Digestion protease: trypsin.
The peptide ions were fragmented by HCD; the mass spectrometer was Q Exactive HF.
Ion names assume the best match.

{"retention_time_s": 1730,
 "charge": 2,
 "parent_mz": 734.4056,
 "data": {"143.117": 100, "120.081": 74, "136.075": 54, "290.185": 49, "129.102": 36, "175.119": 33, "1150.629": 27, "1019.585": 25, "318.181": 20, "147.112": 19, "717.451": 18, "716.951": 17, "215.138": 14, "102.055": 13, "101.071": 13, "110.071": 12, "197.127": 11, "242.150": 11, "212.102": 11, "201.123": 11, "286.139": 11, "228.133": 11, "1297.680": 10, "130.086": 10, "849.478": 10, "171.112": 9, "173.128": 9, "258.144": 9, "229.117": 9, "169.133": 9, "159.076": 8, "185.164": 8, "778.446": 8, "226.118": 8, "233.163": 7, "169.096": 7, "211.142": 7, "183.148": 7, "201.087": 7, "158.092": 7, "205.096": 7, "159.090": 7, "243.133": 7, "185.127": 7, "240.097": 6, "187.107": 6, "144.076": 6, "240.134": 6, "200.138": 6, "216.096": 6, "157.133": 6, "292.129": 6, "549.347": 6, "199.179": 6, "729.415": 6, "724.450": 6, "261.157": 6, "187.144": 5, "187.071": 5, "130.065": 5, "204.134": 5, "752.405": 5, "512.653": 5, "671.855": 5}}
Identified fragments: 143.117 is a1; 120.081 is imm. F; 290.185 is a2; 175.119 is y1; 1150.629 is y10; 1019.585 is y9; 318.181 is b2; 215.138 is internal-TL; 102.055 is imm. E; 197.127 is internal-TL-18; 242.150 is internal-GLA; 1297.680 is y11; 849.478 is y7; 171.112 is b1; 778.446 is y6; 233.163 is internal-LF-28; 158.092 is y1-17; 243.133 is internal-LE; 185.127 is internal-LA; 157.133 is internal-LA-28; 261.157 is internal-LF; 187.144 is internal-TL-28
Sequences that fit:
1. [Carbamidomethyl]-IFMGLATLFLER, 0.85
2. something else, 0.15
PTMs: carbamidomethylation on the N-terminus
Theoretical neutral mass: 1466.7956 Da
Intensity explained: 52%
Bond coverage: 6 of 11
Residues whose order the peaks leave open: G4-L5, T7-E11